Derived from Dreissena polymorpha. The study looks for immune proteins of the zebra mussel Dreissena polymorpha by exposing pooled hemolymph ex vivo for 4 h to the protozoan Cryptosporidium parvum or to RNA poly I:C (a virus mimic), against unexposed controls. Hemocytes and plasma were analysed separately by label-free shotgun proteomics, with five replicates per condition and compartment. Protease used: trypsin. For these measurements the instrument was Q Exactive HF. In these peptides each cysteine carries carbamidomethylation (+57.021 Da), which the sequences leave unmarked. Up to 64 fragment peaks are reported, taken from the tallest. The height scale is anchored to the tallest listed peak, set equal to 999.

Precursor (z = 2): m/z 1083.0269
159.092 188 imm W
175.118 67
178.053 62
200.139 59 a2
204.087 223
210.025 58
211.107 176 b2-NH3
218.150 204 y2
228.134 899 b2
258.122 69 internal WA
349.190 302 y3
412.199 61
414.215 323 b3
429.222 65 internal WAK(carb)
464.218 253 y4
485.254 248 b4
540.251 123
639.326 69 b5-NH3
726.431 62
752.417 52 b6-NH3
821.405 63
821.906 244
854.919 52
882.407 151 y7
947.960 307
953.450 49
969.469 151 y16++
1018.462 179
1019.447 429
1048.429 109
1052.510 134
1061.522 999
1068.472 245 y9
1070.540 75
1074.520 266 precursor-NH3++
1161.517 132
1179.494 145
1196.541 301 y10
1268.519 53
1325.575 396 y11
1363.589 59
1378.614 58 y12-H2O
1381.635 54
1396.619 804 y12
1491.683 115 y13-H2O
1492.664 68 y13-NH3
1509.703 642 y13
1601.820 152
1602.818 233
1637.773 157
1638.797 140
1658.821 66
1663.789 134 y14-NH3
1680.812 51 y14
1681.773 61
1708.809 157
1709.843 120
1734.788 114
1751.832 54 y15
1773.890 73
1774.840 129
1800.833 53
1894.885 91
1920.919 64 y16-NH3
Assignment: VQWAK(carb)LAEQGERFDDMAK
Estimated confidence: probable
PTMs: carbamylation on K5 | Chemical formula: C94H145N27O30S | Share of listed intensity explained: 55% | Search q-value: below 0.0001 | Organism: Dreissena polymorpha | Measured neutral mass: 2164.039 Da | Order not shown by the fragments: V1-Q2, G10-E11, R12-D14, A17-K18